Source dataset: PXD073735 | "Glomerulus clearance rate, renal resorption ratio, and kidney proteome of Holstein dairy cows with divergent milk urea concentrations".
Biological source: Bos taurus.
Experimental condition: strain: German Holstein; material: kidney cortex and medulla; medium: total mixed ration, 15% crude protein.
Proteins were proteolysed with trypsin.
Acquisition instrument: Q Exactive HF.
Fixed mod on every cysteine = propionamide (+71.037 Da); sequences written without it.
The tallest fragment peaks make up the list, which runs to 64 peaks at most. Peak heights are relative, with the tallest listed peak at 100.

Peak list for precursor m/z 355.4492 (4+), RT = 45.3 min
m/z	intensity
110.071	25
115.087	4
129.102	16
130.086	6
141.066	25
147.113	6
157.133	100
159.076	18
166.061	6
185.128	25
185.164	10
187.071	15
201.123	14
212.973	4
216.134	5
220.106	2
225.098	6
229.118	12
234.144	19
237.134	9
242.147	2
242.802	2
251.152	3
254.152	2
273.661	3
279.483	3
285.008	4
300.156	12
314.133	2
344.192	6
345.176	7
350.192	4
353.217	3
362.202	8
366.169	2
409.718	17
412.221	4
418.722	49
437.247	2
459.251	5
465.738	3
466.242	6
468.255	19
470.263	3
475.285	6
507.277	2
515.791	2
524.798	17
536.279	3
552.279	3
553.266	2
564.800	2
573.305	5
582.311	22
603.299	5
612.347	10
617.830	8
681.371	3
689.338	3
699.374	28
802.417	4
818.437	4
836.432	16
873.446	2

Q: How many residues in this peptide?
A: The peptide has 13 residues.

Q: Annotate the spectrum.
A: 157.13 (a_2); 418.72 (y_7^2); 699.37 (y_6); 110.07 (imm(H)); 185.13 (b_2); 582.31 (y_10^2); 468.26 (y_8^2); 234.14 (y_2); 159.08 (int. AD-CO); 524.80 (y_9^2); 409.72 (y_7-H2O^2); 129.10 (y_1-H2O); 836.43 (y_7); 187.07 (int. AD); 201.12 (int. DL-CO); 229.12 (int. DL); 300.16 (int. LAD); 612.35 (y_5); 237.13 (int. VH); 617.83 (y_11^2); 362.20 (y_3); 345.18 (y_3-NH3); 147.11 (y_1); 130.09 (y_1-NH3); 344.19 (y_3-H2O); 475.29 (y_4); 225.10 (int. HS); 466.24 (int. SHLQ); 459.25 (y_8-H2O^2); 573.31 (y_10-H2O^2); 216.13 (y_2-H2O); 412.22 (y_11^3); 350.19 (y_6^2); 279.48 (y_7^3); 251.15 (int. HL); 681.37 (y_6-H2O); 437.25 (int. LVHS); 515.79 (y_9-H2O^2); 242.15 (int. LQ)

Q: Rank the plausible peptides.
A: ALADLVHSHLQSK
Reliability: confident, 99%
Next best: none close